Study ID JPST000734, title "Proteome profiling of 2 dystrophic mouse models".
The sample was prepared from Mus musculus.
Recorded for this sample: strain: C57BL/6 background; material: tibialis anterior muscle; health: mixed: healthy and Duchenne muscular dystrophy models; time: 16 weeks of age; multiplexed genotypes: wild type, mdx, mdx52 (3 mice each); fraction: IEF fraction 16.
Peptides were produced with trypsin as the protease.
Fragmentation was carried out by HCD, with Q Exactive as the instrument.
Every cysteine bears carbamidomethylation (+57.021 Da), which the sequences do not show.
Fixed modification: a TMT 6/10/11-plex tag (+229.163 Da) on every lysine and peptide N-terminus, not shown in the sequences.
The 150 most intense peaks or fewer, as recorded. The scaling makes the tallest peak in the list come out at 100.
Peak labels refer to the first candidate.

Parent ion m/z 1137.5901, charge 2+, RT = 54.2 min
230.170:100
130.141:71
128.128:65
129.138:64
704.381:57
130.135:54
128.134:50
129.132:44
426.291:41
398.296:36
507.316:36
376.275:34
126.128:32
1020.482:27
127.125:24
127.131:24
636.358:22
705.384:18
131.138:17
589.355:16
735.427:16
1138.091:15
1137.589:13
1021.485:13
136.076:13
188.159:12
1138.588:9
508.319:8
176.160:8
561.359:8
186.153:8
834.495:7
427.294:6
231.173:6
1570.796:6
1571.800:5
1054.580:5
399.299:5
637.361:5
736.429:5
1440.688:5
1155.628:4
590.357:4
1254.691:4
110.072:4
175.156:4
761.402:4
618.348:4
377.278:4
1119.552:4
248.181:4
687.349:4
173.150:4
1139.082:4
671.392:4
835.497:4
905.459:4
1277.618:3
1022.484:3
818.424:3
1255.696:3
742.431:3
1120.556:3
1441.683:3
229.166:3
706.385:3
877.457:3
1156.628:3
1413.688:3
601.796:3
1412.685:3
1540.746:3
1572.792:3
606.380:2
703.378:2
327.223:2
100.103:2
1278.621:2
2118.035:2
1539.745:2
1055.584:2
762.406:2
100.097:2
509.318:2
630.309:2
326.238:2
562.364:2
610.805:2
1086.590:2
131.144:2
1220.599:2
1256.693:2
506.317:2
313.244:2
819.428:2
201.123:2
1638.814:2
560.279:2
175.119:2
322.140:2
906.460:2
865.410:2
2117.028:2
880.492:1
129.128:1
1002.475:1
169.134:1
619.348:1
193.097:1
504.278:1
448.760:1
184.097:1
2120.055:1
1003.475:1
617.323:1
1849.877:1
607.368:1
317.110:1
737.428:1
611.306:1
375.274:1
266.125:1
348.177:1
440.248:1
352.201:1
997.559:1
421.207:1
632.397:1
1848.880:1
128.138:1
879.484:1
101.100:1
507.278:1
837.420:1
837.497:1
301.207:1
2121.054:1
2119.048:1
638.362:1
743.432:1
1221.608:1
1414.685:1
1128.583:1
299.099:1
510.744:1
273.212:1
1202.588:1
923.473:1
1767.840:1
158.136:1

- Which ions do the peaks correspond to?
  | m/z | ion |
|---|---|
| 230.170 | intact tag |
| 130.141 | reporter |
| 128.128 | reporter |
| 129.138 | reporter |
| 704.381 | b_4 |
| 130.135 | reporter |
| 128.134 | reporter |
| 129.132 | reporter |
| 426.291 | b_2 |
| 398.296 | a_2 |
| 507.316 | y_2 |
| 376.275 | y_1 |
| 126.128 | reporter |
| 1020.482 | b_8 |
| 127.125 | reporter |
| 127.131 | reporter |
| 636.358 | y_3 |
| 705.384 | b_4 iso1 |
| 131.138 | reporter |
| 589.355 | b_3 |
| 735.427 | y_4 |
| 1138.091 | parent++ iso1 |
| 1137.589 | parent++ |
| 1021.485 | b_8 iso1 |
| 136.076 | immonium Y |
| 1138.588 | parent++ iso2 |
| 508.319 | y_2 iso1 |
| 561.359 | a_3 |
| 834.495 | y_5 |
| 427.294 | b_2 iso1 |
| 231.173 | intact tag iso1 |
| 1570.796 | y_13 |
| 1571.800 | y_13 iso1 |
| 1054.580 | y_7 |
| 399.299 | a_2 iso1 |
| 637.361 | y_3 iso1 |
| 736.429 | y_4 iso1 |
| 1440.688 | b_12 |
| 1155.628 | y_8 |
| 590.357 | b_3 iso1 |
| 1254.691 | y_9 |
| 761.402 | b_5 |
| 618.348 | y_3-H2O |
| 377.278 | y_1 iso1 |
| 1119.552 | b_9 |
| 1139.082 | parent++ iso3 |
| 835.497 | y_5 iso1 |
| 905.459 | b_7 |
| 1277.618 | b_11 |
| 1022.484 | b_8 iso2 |
| 818.424 | b_6 |
| 1255.696 | y_9 iso1 |
| 1120.556 | b_9 iso1 |
| 1441.683 | b_12 iso1 |
| 706.385 | b_4 iso2 |
| 877.457 | a_7 |
| 1156.628 | y_8 iso1 |
| 1413.688 | a_12 iso1 |
| 1412.685 | a_12 |
| 1540.746 | b_13 iso1 |
| 1572.792 | y_13 iso2 |
| 327.223 | b_1 |
| 1278.621 | b_11 iso1 |
| 1539.745 | b_13 |
| 1055.584 | y_7 iso1 |
| 762.406 | b_5 iso1 |
| 509.318 | y_2 iso2 |
| 562.364 | a_3 iso1 |
| 131.144 | reporter |
| 1220.599 | b_10 |
| 1256.693 | y_9 iso2 |
| 819.428 | b_6 iso1 |
| 201.123 | int(VT) |
| 1638.814 | b_14 |
| 322.140 | int(TGY) |
| 906.460 | b_7 iso1 |
| 129.128 | reporter |
| 1002.475 | b_8-H2O |
| 619.348 | y_3-H2O iso1 |
| 1003.475 | b_8-H2O iso1 |
| 1849.877 | y_15 iso1 |
| 317.110 | int(DGGS) |
| 737.428 | y_4 iso2 |
| 997.559 | y_6 |
| 421.207 | int(VTGY) |
| 1848.880 | y_15 |
| 128.138 | reporter |
| 638.362 | y_3 iso2 |
| 1221.608 | b_10 iso1 |
| 1414.685 | a_12 iso2 |
| 1128.583 | parent-H2O++ |
| 1202.588 | b_10-H2O |

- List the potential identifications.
  PVYDGGSDVTGYVVEMK
Chance of being right: 99%

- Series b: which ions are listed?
  b1, b2, b3, b4, b5, b6, b7, b8, b9, b10, b11, b12, b13 and b14.